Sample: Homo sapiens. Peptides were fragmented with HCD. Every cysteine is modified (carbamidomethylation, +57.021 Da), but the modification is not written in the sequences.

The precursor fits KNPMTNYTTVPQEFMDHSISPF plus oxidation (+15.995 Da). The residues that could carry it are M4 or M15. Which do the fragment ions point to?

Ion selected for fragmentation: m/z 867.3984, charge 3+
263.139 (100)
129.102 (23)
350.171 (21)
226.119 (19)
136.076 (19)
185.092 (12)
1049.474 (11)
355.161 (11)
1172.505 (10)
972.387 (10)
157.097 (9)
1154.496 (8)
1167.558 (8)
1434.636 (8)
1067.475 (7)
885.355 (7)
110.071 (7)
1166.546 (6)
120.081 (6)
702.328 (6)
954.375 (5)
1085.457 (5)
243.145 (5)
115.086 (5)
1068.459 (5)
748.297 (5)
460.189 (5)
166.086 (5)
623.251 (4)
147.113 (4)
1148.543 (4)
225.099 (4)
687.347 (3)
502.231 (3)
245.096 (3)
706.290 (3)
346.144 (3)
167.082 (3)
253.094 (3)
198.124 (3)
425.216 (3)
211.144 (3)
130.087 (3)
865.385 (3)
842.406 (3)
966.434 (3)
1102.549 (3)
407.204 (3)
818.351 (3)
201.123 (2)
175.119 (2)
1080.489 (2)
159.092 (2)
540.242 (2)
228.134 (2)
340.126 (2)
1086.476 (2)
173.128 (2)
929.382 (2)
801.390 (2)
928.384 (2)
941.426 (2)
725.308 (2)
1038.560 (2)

The peptide is KNPM(+15.99)TNYTTVPQEFMDHSISPF, with the modification on M4. b9 at 1067.475, b10 at 1166.546 and y12 at 1434.636 can be matched with the modification on M4, but not with it on M15.

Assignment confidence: firm
Peaks accounted for:
- imm. H, 110.071
- imm. F, 120.081
- imm. Y, 136.076
- internal SP-CO, 157.097
- y1, 166.086
- internal SP-H2O, 167.082
- internal TV-CO, 173.128
- internal SP, 185.092
- internal TV, 201.123
- internal HS, 225.099
- b2-NH3, 226.119
- b2, 243.145
- internal PM(+15.99), 245.096
- internal DH, 253.094
- y2, 263.139
- internal DHS, 340.126
- internal PM(+15.99)T, 346.144
- y3, 350.171
- internal PQE, 355.161
- internal HSIS, 425.216
- internal NPM(+15.99)T, 460.189
- internal PQEF, 502.231
- internal PM(+15.99)TNY, 623.251
- y6, 687.347
- b6, 702.328
- internal PQEFMD, 748.297
- b7-CH4SO, 801.390
- b7, 865.385
- y16-NH3++, 941.426
- b8, 966.434
- b9-H2O, 1049.474
- b9, 1067.475
- y9, 1080.489
- b10-CH4SO, 1102.549
- b10-H2O, 1148.543
- b10, 1166.546
- b10 iso1, 1167.558
- y12, 1434.636